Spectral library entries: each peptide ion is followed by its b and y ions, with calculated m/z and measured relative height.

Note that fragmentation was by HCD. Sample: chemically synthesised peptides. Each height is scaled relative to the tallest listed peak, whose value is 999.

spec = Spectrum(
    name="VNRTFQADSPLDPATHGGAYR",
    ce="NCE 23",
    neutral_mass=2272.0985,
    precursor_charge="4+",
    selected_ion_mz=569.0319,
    mass=[175.119, 214.119, 309.672, 310.491, 330.664, 338.182, 370.220, 373.701, 381.188, 409.219, 416.707, 418.879, 447.890, 465.233, 466.241, 466.733, 471.267, 486.232, 510.249, 522.747, 523.262, 552.597, 558.775, 579.289, 584.288, 615.317, 618.336, 627.815, 660.321, 671.331, 672.831, 687.336, 725.351, 728.844, 746.394, 756.876, 761.369, 764.363, 817.432, 828.392, 832.406, 929.459, 932.458, 1019.490, 1044.486, 1157.570, 1341.655],
    int=[7, 19, 9, 6, 24, 4, 29, 151, 14, 86, 5, 553, 179, 532, 58, 224, 26, 10, 235, 235, 150, 16, 16, 193, 6, 14, 108, 999, 32, 436, 54, 39, 79, 300, 122, 5, 29, 206, 74, 14, 7, 102, 94, 139, 25, 4, 4],
    ion=["y_1", "b_2", "b_5++", "y_9+++", "y_6++", "y_2", "b_3", "b_6++", "y_7++", "y_3", "y_8++", "y_12+++", "y_13+++", "y_9++", "y_4", "b_8++", "b_4", "y_14+++", "b_9++", "y_10++", "y_5", "y_16+++", "b_10++", "y_11++", "b_16+++", "b_11++", "b_5", "y_12++", "y_6", "y_13++", "b_12++", "y_19+++", "y_20+++", "y_14++", "b_6", "b_14++", "y_7", "y_15++", "b_7", "y_16++", "y_8", "y_9", "b_8", "b_9", "y_10", "y_11", "y_13"]
)

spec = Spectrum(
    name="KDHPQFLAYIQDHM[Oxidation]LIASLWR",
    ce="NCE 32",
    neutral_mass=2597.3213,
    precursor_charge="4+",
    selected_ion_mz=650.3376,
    mass=[175.119, 303.653, 377.188, 381.188, 433.730, 550.780, 561.314, 571.811, 606.299, 632.352, 693.353, 745.436, 749.895, 753.368, 831.427, 858.520, 866.452, 866.946, 923.488, 937.489, 997.022, 1385.699],
    int=[280, 195, 209, 337, 194, 151, 350, 133, 211, 999, 140, 257, 358, 360, 720, 328, 181, 672, 181, 233, 169, 116],
    ion=["y_1", "b_5++", "b_6++", "b_3", "b_7++", "b_9++", "y_4", "y_9++", "b_5", "y_5", "y_11++", "y_6", "y_12++", "b_6", "y_13++", "y_7", "b_7", "y_14++", "y_15++", "b_8", "y_16++", "y_11"]
)

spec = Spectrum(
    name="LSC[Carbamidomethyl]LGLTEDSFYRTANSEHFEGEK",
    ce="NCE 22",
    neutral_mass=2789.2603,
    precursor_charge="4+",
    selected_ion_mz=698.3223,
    mass=[147.113, 201.123, 361.154, 474.238, 531.260, 601.276, 639.618, 644.344, 682.633, 716.315, 754.010, 773.017, 784.360, 810.712, 864.055, 893.066, 1073.969, 1159.022],
    int=[23, 203, 181, 117, 51, 59, 33, 29, 123, 392, 215, 999, 31, 414, 372, 170, 68, 39],
    ion=["y_1", "b_2", "b_3", "b_4", "b_5", "y_15+++", "y_16+++", "b_6", "y_17+++", "y_18+++", "y_19+++", "y_20+++", "y_13++", "y_21+++", "y_22+++", "y_23+++", "y_18++", "y_20++"]
)

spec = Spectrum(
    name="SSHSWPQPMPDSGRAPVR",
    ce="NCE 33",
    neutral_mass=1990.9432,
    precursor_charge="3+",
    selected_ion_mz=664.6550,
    mass=[175.119, 312.130, 371.720, 399.162, 477.759, 585.242, 591.806, 655.835, 704.362, 742.432, 797.401, 840.917, 909.423, 909.447, 954.512],
    int=[214, 127, 191, 214, 45, 43, 287, 135, 999, 90, 266, 320, 40, 40, 31],
    ion=["y_1", "b_3", "y_7++", "b_4", "y_9++", "b_5", "y_11++", "y_12++", "y_13++", "y_7", "y_14++", "y_15++", "b_17++", "y_16++", "y_9"]
)

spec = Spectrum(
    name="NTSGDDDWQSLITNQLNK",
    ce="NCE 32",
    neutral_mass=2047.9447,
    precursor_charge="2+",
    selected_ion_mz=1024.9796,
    mass=[147.113, 216.098, 261.156, 303.130, 374.240, 475.178, 502.298, 590.205, 616.341, 705.232, 717.389, 830.473, 891.312, 943.557, 1019.370, 1030.589, 1106.402, 1158.648, 1219.486, 1344.727, 1459.754, 1746.829],
    int=[140, 401, 485, 22, 261, 46, 145, 78, 270, 90, 999, 499, 63, 220, 47, 550, 16, 225, 32, 107, 39, 15],
    ion=["y_1", "b_2", "y_2", "b_3", "y_3", "b_5", "y_4", "b_6", "y_5", "b_7", "y_6", "y_7", "b_8", "y_8", "b_9", "y_9", "b_10", "y_10", "b_11", "y_11", "y_12", "y_15"]
)

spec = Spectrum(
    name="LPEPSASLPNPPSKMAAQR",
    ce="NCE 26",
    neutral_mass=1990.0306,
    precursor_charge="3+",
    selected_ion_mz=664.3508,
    mass=[175.119, 211.144, 340.187, 493.266, 595.309, 598.814, 655.356, 682.341, 698.872, 734.390, 777.906, 795.425, 826.433, 888.472, 890.954, 985.525, 1006.520, 1196.620],
    int=[49, 168, 205, 369, 138, 342, 177, 36, 137, 50, 117, 56, 999, 52, 247, 54, 119, 144],
    ion=["y_1", "b_2", "b_3", "y_9++", "b_6", "y_11++", "y_12++", "b_7", "y_13++", "y_14++", "y_15++", "b_8", "y_16++", "y_8", "y_17++", "y_9", "b_10", "y_11"]
)

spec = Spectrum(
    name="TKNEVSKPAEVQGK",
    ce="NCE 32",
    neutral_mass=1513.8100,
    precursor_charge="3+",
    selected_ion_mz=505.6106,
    mass=[147.113, 204.134, 216.134, 230.150, 237.121, 286.656, 316.174, 330.172, 332.193, 344.193, 364.701, 394.219, 428.748, 431.261, 442.745, 472.264, 473.235, 478.264, 521.798, 542.785, 560.304, 572.304, 586.320, 592.320, 631.341, 643.341, 656.349, 659.336, 684.859, 707.388, 728.394, 787.431, 856.489, 943.521, 1042.589, 1084.563, 1171.632, 1183.632],
    int=[62, 225, 300, 361, 2, 4, 10, 5, 139, 78, 999, 17, 72, 143, 17, 214, 83, 8, 156, 19, 151, 100, 139, 20, 243, 759, 9, 76, 5, 50, 882, 63, 47, 148, 51, 5, 6, 4],
    ion=["y_1", "y_2", "y_4++", "b_2", "b_4++", "b_5++", "y_6++", "b_6++", "y_3", "b_3", "y_7++", "b_7++", "y_8++", "y_4", "b_8++", "y_9++", "b_4", "b_9++", "y_10++", "b_10++", "y_5", "b_5", "y_11++", "b_11++", "y_6", "y_12++", "b_12++", "b_6", "b_13++", "y_13++", "y_7", "b_7", "y_8", "y_9", "y_10", "b_10", "y_11", "b_11"]
)

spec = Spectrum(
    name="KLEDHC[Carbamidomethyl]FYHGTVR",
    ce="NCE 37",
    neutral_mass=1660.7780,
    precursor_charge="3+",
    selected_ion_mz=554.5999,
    mass=[175.119, 242.186, 274.187, 285.161, 312.161, 366.693, 371.229, 375.235, 392.176, 432.257, 440.227, 465.711, 486.256, 520.243, 569.315, 588.772, 623.315, 646.285, 710.807, 732.379, 767.349, 783.345, 879.447, 930.414, 1039.478, 1093.477, 1176.537, 1291.564],
    int=[403, 43, 64, 317, 67, 50, 35, 87, 101, 999, 20, 27, 66, 180, 907, 542, 137, 190, 191, 598, 314, 71, 688, 40, 711, 61, 58, 36],
    ion=["y_1", "b_2", "y_2", "y_5++", "b_5++", "y_6++", "b_3", "y_3", "b_6++", "y_4", "y_7++", "b_7++", "b_4", "y_8++", "y_5", "y_9++", "b_5", "y_10++", "y_11++", "y_6", "y_12++", "b_6", "y_7", "b_7", "y_8", "b_8", "y_9", "y_10"]
)

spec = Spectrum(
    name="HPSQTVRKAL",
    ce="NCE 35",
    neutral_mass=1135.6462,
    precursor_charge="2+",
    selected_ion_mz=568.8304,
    mass=[235.119, 451.775, 500.301, 503.283, 815.510, 902.542, 999.595],
    int=[999, 156, 579, 203, 205, 630, 683],
    ion=["b_2", "y_8++", "y_9++", "b_9++", "y_7", "y_8", "y_9"]
)

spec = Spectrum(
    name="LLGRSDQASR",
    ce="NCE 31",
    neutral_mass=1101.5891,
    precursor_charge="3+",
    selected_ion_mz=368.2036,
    mass=[175.119, 227.175, 262.151, 333.188, 410.207, 438.718, 461.247, 495.260, 576.274, 642.357, 663.306],
    int=[122, 21, 42, 68, 7, 999, 182, 995, 32, 8, 138],
    ion=["y_1", "b_2", "y_2", "y_3", "y_7++", "y_8++", "y_4", "y_9++", "y_5", "b_6", "y_6"]
)

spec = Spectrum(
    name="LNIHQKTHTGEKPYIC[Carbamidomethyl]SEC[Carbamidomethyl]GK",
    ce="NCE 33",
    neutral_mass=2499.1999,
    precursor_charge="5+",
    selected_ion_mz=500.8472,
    mass=[147.113, 204.134, 228.134, 364.165, 370.639, 493.208, 549.958, 555.917, 557.239, 580.240, 621.286, 674.984, 694.376, 714.318, 720.670, 740.270, 764.842, 833.372, 853.354, 1113.470],
    int=[548, 395, 296, 800, 155, 309, 107, 98, 197, 733, 202, 108, 168, 123, 328, 999, 256, 101, 248, 315],
    ion=["y_1", "y_2", "b_2", "y_3", "y_6++", "y_4", "b_14+++", "y_14+++", "y_9++", "y_5", "y_10++", "y_17+++", "b_12++", "y_12++", "y_18+++", "y_6", "y_13++", "y_14++", "y_7", "y_9"]
)

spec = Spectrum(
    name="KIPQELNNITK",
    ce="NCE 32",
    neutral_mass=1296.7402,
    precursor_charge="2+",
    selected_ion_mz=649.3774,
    mass=[147.113, 242.186, 248.160, 361.245, 475.287, 480.261, 528.788, 585.330, 589.330, 702.414, 831.457, 937.510, 959.516, 1050.594, 1056.568, 1151.642, 1169.652],
    int=[51, 95, 89, 5, 19, 12, 999, 44, 40, 55, 154, 22, 60, 12, 599, 10, 27],
    ion=["y_1", "b_2", "y_2", "y_3", "y_4", "y_8++", "y_9++", "y_10++", "y_5", "y_6", "y_7", "b_8", "y_8", "b_9", "y_9", "b_10", "y_10"]
)